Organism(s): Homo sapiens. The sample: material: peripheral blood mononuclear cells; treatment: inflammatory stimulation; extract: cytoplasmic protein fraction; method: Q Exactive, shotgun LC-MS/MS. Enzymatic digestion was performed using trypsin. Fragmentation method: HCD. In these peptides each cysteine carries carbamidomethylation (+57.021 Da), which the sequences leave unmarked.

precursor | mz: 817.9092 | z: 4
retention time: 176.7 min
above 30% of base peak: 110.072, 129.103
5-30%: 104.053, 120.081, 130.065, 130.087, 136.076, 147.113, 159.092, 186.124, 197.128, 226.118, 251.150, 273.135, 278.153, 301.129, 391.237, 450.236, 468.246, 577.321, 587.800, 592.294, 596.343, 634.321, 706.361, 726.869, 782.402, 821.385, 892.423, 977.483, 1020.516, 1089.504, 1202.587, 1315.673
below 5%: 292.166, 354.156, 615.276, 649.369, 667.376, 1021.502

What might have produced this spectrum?
#1 [Gln->pyro-Glu]-QLKDKADFCIIHYAGKVDYKADEWLMK, probability 0.99

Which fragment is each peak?
147.11 y1 | 278.15 y2 | 391.24 y3 | 577.32 y4 | 706.36 y5 | 821.39 y6 | 892.42 y7 | 1020.52 y8 | 592.29 y9²⁺ | 977.48 y16²⁺ | 468.25 b4 | 596.34 b5 | 667.38 b6 | 782.40 b7 | 1089.50 b9 | 1202.59 b10 | 1315.67 b11 | 726.87 b12²⁺ | 129.10 y1-H2O | 130.09 y1-NH3 | 450.24 b4-H2O | 649.37 b6-H2O | 197.13 a2 | 186.12 internal-GK | 251.15 internal-IH | 273.14 internal-HY-CO | 292.17 internal-YK | 301.13 internal-HY | 104.05 Imm-M | 110.07 Imm-H | 120.08 Imm-F | 136.08 Imm-Y | 159.09 Imm-W

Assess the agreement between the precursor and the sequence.
Using the theoretical m/z of 817.9097, one obtains an error of -0.6 ppm.